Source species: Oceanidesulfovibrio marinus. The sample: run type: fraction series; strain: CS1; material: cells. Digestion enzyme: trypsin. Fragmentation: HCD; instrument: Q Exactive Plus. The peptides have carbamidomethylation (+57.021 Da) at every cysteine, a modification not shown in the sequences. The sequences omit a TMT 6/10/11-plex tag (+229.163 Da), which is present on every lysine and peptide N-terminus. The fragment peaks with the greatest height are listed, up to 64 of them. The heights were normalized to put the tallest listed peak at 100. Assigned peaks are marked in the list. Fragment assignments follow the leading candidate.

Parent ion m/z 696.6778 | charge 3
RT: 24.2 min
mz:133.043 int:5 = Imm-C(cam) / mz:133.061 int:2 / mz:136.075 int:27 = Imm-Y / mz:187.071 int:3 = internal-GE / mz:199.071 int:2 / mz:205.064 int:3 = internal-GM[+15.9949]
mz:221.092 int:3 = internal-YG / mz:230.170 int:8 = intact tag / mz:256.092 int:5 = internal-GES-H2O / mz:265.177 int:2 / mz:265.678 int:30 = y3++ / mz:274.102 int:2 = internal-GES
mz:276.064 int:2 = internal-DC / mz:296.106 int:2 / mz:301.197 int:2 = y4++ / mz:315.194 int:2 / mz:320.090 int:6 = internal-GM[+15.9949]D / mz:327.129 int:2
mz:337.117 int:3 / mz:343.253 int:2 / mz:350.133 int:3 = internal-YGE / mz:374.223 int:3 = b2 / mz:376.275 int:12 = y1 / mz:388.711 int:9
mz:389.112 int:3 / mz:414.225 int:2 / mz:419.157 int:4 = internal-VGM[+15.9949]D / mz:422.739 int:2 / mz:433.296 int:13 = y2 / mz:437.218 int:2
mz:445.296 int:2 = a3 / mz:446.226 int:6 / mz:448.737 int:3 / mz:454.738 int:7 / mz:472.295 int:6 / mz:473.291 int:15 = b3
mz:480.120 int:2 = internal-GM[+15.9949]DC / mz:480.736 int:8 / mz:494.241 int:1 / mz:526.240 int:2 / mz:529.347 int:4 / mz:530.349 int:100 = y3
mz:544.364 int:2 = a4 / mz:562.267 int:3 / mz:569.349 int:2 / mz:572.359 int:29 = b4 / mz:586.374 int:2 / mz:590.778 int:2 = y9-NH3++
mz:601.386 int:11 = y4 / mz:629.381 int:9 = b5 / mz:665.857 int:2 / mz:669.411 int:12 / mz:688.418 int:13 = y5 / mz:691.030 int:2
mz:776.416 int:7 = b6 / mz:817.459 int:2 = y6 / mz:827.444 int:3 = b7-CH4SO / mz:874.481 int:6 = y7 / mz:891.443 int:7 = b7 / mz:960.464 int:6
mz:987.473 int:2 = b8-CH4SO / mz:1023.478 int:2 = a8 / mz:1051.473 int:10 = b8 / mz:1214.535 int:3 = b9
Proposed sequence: GSVVGM[+15.9949]DCYGESAPGK [almost certain]
Elemental formula: C82[13C]8H144N20[15N]2O30S2 | Precursor error: +2.2 ppm | Explained intensity: 78% | Bond coverage: 14 of 15 | Protein: Transketolase (tkt, A0A6P1ZK50) | Position in protein: 632-647 | Species: Oceanidesulfovibrio marinus